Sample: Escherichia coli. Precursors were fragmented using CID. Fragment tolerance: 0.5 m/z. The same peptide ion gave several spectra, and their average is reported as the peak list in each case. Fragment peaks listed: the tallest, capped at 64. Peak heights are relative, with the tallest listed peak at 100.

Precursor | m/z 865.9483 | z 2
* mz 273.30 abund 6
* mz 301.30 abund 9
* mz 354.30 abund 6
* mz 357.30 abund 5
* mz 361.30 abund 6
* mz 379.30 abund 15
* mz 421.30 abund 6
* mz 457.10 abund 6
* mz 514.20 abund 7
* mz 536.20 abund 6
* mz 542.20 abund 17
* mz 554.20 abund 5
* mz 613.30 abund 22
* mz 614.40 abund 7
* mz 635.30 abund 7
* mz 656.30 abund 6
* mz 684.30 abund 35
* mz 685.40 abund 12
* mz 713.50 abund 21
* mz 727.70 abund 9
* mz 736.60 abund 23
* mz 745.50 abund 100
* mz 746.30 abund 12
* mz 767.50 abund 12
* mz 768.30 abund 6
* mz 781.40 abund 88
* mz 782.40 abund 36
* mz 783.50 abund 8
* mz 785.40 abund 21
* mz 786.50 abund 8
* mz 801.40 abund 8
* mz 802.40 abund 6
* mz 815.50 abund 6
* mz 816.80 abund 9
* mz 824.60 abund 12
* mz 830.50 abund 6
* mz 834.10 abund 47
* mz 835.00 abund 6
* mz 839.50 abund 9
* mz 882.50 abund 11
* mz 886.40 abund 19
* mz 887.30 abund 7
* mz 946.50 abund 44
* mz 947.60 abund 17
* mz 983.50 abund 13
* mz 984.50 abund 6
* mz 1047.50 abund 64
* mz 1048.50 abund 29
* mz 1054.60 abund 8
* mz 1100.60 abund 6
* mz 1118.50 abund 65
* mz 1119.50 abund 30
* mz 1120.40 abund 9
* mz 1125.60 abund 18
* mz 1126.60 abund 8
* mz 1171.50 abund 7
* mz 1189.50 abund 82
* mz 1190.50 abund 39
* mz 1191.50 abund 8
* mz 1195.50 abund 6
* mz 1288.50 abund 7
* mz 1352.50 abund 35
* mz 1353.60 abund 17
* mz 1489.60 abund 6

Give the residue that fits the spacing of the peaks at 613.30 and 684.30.
The residue mass of alanine (A) is 71.04, which matches the gap of 71.00.

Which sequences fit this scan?
LQHYAATTPIVDM(ox)VR
Confidence: 0.99

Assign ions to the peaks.
y13^2 = 745.50, y11 = 1189.50, y10 = 1118.50, y9 = 1047.50, y8 = 946.50, y11 M+1 = 1190.50, b6 = 684.30, y12 = 1352.50, y10 M+1 = 1119.50, y9 M+1 = 1048.50, b5 = 613.30, b7 = 785.40, b8 = 886.40, b4 = 542.20, y12 M+1 = 1353.60, y8 M+1 = 947.60, b3 = 379.30, b9 = 983.50, b6 M+1 = 685.40, b7 M+1 = 786.50, y5 = 635.30, a4 = 514.20, b5 M+1 = 614.40, y11-H2O = 1171.50, b8 M+1 = 887.30, y13 = 1489.60, y3 = 421.30, b3-H2O = 361.30, y4 = 536.20, a6 = 656.30, y10-H2O = 1100.60, b9 M+1 = 984.50, b11 = 1195.50

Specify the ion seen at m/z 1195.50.
m/z 1195.50 is labelled b11, which refers to the first 11 residues (LQHYAATTPIV), charge 1+.

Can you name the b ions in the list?
b3, b4, b5, b6, b7, b8, b9 and b11.

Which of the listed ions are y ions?
y3, y4, y5, y8, y9, y10, y11, y12 and y13.